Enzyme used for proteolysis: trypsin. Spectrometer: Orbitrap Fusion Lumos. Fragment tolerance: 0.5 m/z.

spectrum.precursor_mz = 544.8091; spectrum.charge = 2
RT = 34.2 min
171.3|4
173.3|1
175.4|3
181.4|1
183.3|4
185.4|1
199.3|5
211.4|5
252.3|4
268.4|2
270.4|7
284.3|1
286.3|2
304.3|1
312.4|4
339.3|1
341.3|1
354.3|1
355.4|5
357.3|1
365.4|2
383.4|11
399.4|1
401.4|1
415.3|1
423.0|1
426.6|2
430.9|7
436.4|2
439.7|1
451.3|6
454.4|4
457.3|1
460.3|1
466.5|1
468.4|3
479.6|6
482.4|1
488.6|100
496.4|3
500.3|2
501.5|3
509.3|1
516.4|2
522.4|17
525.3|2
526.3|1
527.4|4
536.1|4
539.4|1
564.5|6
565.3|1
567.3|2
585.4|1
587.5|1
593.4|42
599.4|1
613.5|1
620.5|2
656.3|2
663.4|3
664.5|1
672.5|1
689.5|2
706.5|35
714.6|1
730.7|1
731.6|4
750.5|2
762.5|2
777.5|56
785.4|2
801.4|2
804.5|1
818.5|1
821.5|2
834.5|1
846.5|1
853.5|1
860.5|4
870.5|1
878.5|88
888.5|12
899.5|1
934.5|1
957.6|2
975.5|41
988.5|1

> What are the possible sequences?
#1 IPTALAAFER (confidence 99%)

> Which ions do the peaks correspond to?
183.3 a2; 312.4 b3; 355.4 a4; 383.4 b4; 451.3 y3; 468.4 a5; 488.6 y9 2+; 496.4 b5; 522.4 y4; 593.4 y5; 689.5 y6-NH3; 706.5 y6; 777.5 y7; 860.5 y8-H2O; 878.5 y8; 975.5 y9

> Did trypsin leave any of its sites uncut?
None.

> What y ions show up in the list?
y3, y4, y5, y6, y7, y8 and y9.

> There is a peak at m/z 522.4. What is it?
m/z 522.4 is labelled y4, which refers to the last 4 residues (AFER), charge 1+.